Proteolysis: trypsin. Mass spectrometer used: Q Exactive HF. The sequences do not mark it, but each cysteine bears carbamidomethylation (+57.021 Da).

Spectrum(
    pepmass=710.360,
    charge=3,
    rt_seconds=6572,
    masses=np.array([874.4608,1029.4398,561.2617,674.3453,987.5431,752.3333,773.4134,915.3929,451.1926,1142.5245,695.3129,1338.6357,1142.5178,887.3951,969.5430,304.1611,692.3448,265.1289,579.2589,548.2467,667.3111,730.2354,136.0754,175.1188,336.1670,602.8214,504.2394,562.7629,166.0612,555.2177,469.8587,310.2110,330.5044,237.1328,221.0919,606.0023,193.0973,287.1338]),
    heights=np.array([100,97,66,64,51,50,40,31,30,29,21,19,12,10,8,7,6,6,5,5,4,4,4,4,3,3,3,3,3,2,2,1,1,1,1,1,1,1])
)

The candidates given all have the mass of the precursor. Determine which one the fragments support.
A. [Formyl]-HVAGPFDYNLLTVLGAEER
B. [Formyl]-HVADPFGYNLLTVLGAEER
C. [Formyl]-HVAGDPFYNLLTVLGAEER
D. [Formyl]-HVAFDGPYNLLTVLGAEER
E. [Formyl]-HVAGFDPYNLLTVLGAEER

B.

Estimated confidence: good, 85%
Fragment assignments:
| m/z | ion |
|---|---|
| 874.4608 | y8 |
| 1029.4398 | b9 |
| 561.2617 | y5 |
| 674.3453 | y6 |
| 987.5431 | y9 |
| 752.3333 | b7 |
| 773.4134 | y7 |
| 915.3929 | b8 |
| 451.1926 | b4 |
| 1142.5245 | b10 |
| 695.3129 | b6 |
| 1338.6357 | b12-H2O |
| 969.5430 | y9-H2O |
| 304.1611 | y2 |
| 265.1289 | b2 |
| 579.2589 | internal-PFGYN |
| 548.2467 | b5 |
| 136.0754 | imm Y |
| 175.1188 | y1 |
| 336.1670 | b3 |
| 504.2394 | y4 |
| 562.7629 | b10-H2O²⁺ |
| 166.0612 | b1 |
| 237.1328 | a2 |
| 221.0919 | internal-GY |
| 193.0973 | internal-GY-CO |
| 287.1338 | y2-NH3 |